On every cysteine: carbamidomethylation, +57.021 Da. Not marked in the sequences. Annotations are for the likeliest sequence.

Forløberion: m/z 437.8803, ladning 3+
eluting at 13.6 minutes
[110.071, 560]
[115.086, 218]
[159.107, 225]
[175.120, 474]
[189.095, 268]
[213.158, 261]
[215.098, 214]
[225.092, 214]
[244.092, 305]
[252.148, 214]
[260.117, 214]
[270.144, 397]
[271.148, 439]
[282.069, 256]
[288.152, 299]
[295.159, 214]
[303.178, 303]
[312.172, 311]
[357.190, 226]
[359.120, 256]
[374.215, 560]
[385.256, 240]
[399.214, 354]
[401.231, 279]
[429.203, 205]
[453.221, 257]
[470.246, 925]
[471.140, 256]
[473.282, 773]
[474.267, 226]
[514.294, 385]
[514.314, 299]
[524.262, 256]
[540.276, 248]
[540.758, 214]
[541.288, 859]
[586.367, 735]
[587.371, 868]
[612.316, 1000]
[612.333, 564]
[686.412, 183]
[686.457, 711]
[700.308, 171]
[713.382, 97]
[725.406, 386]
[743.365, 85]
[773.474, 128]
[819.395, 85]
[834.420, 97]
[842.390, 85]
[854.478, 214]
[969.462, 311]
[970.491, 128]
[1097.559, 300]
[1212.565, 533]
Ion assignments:
| m/z | ion |
|---|---|
| 175.120 | y1 +R |
| 312.172 | y2 +H |
| 399.214 | y3 +S |
| 470.246 | y4 +A |
| 541.288 | y5 +A |
| 271.148 | y5++ |
| 612.316 | y6 +A |
| 725.406 | y7 +L |
| 969.462 | y9 +DE |
| 1212.565 | y11 +DQ |
| 700.308 | b6 |
| 842.390 | b8 +AA |
| 453.221 | y4-NH3 |
| 524.262 | y5-NH3 |
| 540.758 | y10-NH3++ |
| 359.120 | internal-DQD |
| 110.071 | H immonium |
Likeliest peptide: VDQDELAAASHR
Reliability: 99%
Modified residues: none | Elemental formula: C53H86N18O21 | Calculated monoisotopic mass: 1310.6215 Da | Mass error: -1.8 ppm | Intensity explained: 39% | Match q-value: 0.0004 | Residues the ladder does not order: D2-Q3, D4-E5

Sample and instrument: The sample: organism: Mycobacterium bovis BCG; medium: Sauton medium; extract: SDS-PAGE gel band, in-gel trypsin digest. Proteins were digested with trypsin. Data acquired on TripleTOF 5600.